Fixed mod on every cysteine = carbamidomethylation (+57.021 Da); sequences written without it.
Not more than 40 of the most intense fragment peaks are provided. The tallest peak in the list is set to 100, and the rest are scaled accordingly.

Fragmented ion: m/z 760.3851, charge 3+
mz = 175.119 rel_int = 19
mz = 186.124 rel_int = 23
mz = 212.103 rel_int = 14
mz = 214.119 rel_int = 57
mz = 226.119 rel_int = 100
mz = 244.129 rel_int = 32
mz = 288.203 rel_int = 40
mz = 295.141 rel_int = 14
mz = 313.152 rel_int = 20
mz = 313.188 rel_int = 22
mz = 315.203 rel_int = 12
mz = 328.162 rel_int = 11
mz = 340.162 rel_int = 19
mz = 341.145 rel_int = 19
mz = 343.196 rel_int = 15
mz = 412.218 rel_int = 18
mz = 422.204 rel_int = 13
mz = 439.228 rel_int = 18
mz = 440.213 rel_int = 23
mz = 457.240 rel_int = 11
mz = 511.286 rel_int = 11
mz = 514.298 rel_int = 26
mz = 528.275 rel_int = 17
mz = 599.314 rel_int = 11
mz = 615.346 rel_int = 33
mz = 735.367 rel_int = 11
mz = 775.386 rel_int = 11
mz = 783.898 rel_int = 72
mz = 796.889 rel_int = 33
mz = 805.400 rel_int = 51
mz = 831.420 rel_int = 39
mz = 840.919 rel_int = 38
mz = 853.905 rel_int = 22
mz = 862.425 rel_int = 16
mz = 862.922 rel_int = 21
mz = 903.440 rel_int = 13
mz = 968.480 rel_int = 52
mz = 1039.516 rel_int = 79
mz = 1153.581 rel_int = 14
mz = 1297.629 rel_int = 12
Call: GSVVNVNPTNTR(+0.98)AHSETPEIR
Est. probability: 0.60
Also possible: GSVVNVNPTN(+0.98)TRAHSETPEIR 0.35
The fragments leave the site open.
Protein: Misshapen-like kinase 1 (MINK1, Q8N4C8)
Protein positions: 992-1012
Observed mass: 2278.133 Da
Peaks accounted for, taking the likeliest candidate: y1 at 175.119, int VN-CO at 186.124, int NP at 212.103, int VN at 214.119, b3-H2O at 226.119, b3 at 244.129, y2 at 288.203, int NPT-H2O at 295.141, int NPT at 313.152, int VVN at 313.188, a4 at 315.203, int NVN at 328.162, b4 at 343.196, int VNPT at 412.218, b5-H2O at 439.228, b5-NH3 at 440.213, b5 at 457.240, y4 at 514.298, y5 at 615.346, y14-NH3 2+ at 796.889, y14 2+ at 805.400, y7 at 831.420, y15-NH3 2+ at 853.905, y15 2+ at 862.425, y15 2+ isotope at 862.922, y16-NH3 2+ at 903.440, y8 at 968.480, y9 at 1039.516

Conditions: organism=Homo sapiens. Conditions of this sample: clinical group: histologically normal; time: adult; material: retina; extract: basic reversed-phase peptide fractionation; method: basic reversed-phase fractionation, LTQ Orbitrap Elite; fraction: 24. Digestion was done with trypsin. Fragmentation used: HCD.